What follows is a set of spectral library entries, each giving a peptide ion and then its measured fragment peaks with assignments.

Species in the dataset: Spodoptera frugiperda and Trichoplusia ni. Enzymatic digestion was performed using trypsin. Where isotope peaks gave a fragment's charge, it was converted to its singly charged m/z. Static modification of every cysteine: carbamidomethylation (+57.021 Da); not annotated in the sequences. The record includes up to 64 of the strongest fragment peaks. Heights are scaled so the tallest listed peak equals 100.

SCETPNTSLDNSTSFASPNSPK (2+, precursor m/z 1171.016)
129.102 [6] (y1-H2O)
147.113 [7] (y1)
157.061 [10]
167.082 [6] (SP-H2O internal)
184.108 [6] (PN-CO internal)
185.092 [7] (SP internal)
212.103 [39] (PN internal)
213.033 [15]
213.087 [13] (ET-H2O internal)
216.098 [7] (NT internal)
220.075 [12] (a2)
226.155 [8] (y2-H2O)
231.044 [5]
231.098 [8] (ET internal)
244.166 [36] (y2)
248.070 [72] (b2)
285.156 [5]
286.104 [29]
290.081 [7] (CE internal)
295.141 [11] (TPN-H2O internal)
299.135 [16] (SPN internal)
313.151 [39] (TPN internal)
313.187 [5] (y3-H2O)
328.114 [6]
331.198 [23] (y3)
364.162 [4]
373.116 [5] (CET-H2O internal)
377.113 [34] (b3)
382.173 [9]
386.165 [6] (SPNS internal)
391.128 [12] (CET internal)
400.183 [10] (PNTS internal)
414.197 [4] (TPNT internal)
445.242 [5] (y4)
460.150 [10] (b4-H2O)
478.161 [21] (b4)
495.258 [8]
524.283 [6] (y5-H2O)
525.274 [8]
542.294 [100] (y5)
610.282 [7] (y12-NH3++)
611.302 [6]
628.295 [12] (PNTSLD internal)
629.325 [61] (y6)
700.363 [31] (y7)
742.336 [5]
847.431 [22] (y8)
859.329 [4] (b8-H2O)
934.463 [30] (y9)
1035.510 [22] (y10)
1122.543 [29] (y11)
1218.555 [10]
1236.584 [35] (y12)
1304.574 [4]
1334.583 [5] (y13-NH3)
1351.613 [45] (y13)
1464.697 [28] (y14)
1533.710 [7] (y15-H2O)
1551.727 [32] (y15)
1652.781 [8] (y16)
1766.827 [5] (y17)
1827.842 [4]
1845.854 [32] (y18-H2O)
1863.872 [46] (y18)
Match confidence: confident

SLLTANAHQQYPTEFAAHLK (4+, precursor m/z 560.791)
110.072 [36] (imm H)
120.081 [27] (imm F)
129.066 [8]
129.102 [22] (y1-H2O)
130.086 [13] (y1-NH3)
136.076 [48] (imm Y)
141.102 [14]
142.123 [7]
145.097 [7]
147.113 [21] (y1)
169.097 [15]
169.134 [7]
171.113 [7]
173.093 [8]
173.129 [100] (a2)
175.119 [10]
187.144 [15]
196.145 [22]
197.129 [20]
199.181 [14]
201.087 [5]
201.123 [30] (b2)
209.104 [6]
214.155 [29]
215.139 [11]
218.150 [7]
224.139 [14]
227.175 [6]
242.150 [9]
251.150 [6]
260.197 [5] (y2)
332.161 [5]
338.205 [8]
365.221 [6]
397.256 [9] (y3)
399.219 [4] (y7-H2O++)
452.250 [10]
468.294 [6] (y4)
519.315 [5]
539.334 [7] (y5)
563.286 [5]
580.311 [10]
641.340 [6]
651.345 [14]
652.350 [23]
669.335 [24]
686.401 [11] (y6)
740.373 [42]
751.347 [7]
764.430 [7]
765.434 [25]
811.446 [7]
815.445 [6] (y7)
839.448 [15]
853.459 [6]
864.430 [5]
872.436 [9]
877.519 [5]
878.520 [27]
916.494 [7] (y8)
1013.541 [20] (y9)
1021.551 [10]
1101.651 [21]
1120.638 [12]
Match confidence: confident

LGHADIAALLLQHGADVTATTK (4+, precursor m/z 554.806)
110.072 [64] (imm H)
113.108 [11]
120.045 [8]
120.081 [35]
124.076 [19]
129.102 [19] (y1-H2O)
130.065 [9]
130.086 [13] (y1-NH3)
136.076 [27]
141.102 [20]
147.113 [20] (y1)
156.077 [16]
157.061 [5]
157.134 [7]
159.092 [5]
163.087 [6]
171.076 [7]
174.055 [12]
175.119 [13]
181.061 [5]
183.113 [9]
185.129 [6]
187.144 [5]
195.088 [5]
199.181 [11]
201.123 [100]
215.140 [5]
218.150 [5]
227.175 [8]
229.118 [14]
248.160 [8] (y2)
251.151 [6]
252.134 [10]
266.120 [5]
267.149 [8]
295.144 [7]
300.121 [8]
305.183 [15]
308.172 [5] (b3)
318.128 [5]
324.128 [6] (HAD internal)
349.208 [6] (y3)
379.209 [5] (b4)
381.150 [9] (GHAD internal)
409.189 [5]
452.251 [10] (y13+++)
494.237 [12] (b5)
521.297 [5] (y5)
565.348 [7]
579.326 [5] (a6)
585.241 [19]
607.319 [7] (b6)
613.235 [30]
636.313 [5]
678.358 [9] (b7)
694.379 [7]
726.319 [12]
749.392 [12] (b8)
795.423 [7]
863.447 [14] (y9)
882.456 [18]
917.593 [6]
1000.507 [18] (y10)
1111.535 [8] (y11-NH3)
Match confidence: confident

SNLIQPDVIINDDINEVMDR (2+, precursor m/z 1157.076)
120.081 [5]
136.076 [5]
147.113 [3]
159.113 [9]
175.119 [20] (y1)
183.148 [3]
185.056 [4] (b2-NH3)
185.092 [3] (PD-CO internal)
187.108 [15]
199.180 [8] (LI-CO internal)
201.124 [3]
202.082 [91] (b2)
211.144 [3]
212.103 [4]
213.087 [8] (PD internal)
227.175 [6] (LI internal)
228.134 [4] (NL internal)
242.150 [6] (IQ internal)
258.109 [5]
261.160 [4]
263.139 [22]
270.144 [4]
287.171 [8] (a3)
297.156 [4] (b3-H2O)
299.136 [4]
312.156 [14] (PDV internal)
315.166 [100] (b3)
316.151 [5]
355.234 [3] (LIQ internal)
357.176 [3] (INE internal)
374.147 [4]
376.154 [3]
383.228 [9]
395.191 [8]
400.255 [7] (a4)
411.222 [3] (b4-NH3)
421.189 [7] (y3)
423.187 [8]
425.246 [6]
428.251 [15] (b4)
443.225 [4]
503.190 [4]
520.255 [10] (y4)
536.272 [3]
537.227 [3]
588.260 [4]
652.258 [4]
763.335 [8] (y6)
876.426 [17] (y7)
991.450 [18] (y8)
1064.484 [6]
1106.477 [6] (y9)
1179.506 [6]
1203.502 [4] (y10-NH3)
1220.523 [21] (y10)
1292.594 [4]
1333.605 [27] (y11)
1446.689 [19] (y12)
1545.756 [13] (y13)
1660.787 [6] (y14)
1740.811 [5] (y15-NH3)
1757.837 [72] (y15)
1790.830 [7]
1867.880 [12] (y16-H2O)
Match confidence: confident

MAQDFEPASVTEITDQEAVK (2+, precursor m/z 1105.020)
120.081 [23] (imm F)
129.102 [6] (y1-H2O)
147.113 [12] (y1)
169.097 [7] (PA internal)
175.090 [15] (a2)
200.103 [14] (AQ internal)
203.085 [17] (b2)
226.082 [6]
227.066 [8]
235.107 [14] (DF-CO internal)
238.118 [9] (PAS-H2O internal)
244.093 [37] (QD internal)
256.128 [9] (PAS internal)
263.103 [24] (DF internal)
277.117 [26] (FE internal)
298.104 [10]
315.130 [32] (AQD internal)
317.218 [11] (y3)
331.143 [23] (b3)
337.186 [9]
355.197 [6] (PASV internal)
374.133 [14] (DFE-H2O internal)
391.161 [12] (QDF internal)
392.144 [26] (DFE internal)
394.143 [10]
408.157 [6]
438.234 [6]
444.171 [7] (DQEA internal)
446.170 [33] (b4)
446.261 [8] (y4)
465.179 [6]
474.184 [7] (TDQE internal)
502.192 [6]
503.176 [19]
520.202 [10] (QDFE internal)
523.183 [8]
530.189 [8]
545.219 [11]
557.292 [10] (y5-NH3)
565.240 [9] (a5)
567.279 [10]
574.318 [22] (y5)
575.216 [9]
585.288 [14] (PASVTE internal)
591.240 [7]
593.238 [6] (b5)
594.224 [12]
689.345 [14] (y6)
698.377 [9]
722.278 [8] (b6)
790.393 [32] (y7)
903.478 [18] (y8)
914.447 [10]
1032.518 [11] (y9)
1133.567 [32] (y10)
1171.545 [8]
1232.635 [10] (y11)
1242.593 [6]
1319.669 [18] (y12)
1390.709 [6] (y13)
1469.744 [10] (y14-H2O)
1487.757 [100] (y14)
1598.795 [6] (y15-H2O)
1616.799 [10] (y15)
Match confidence: confident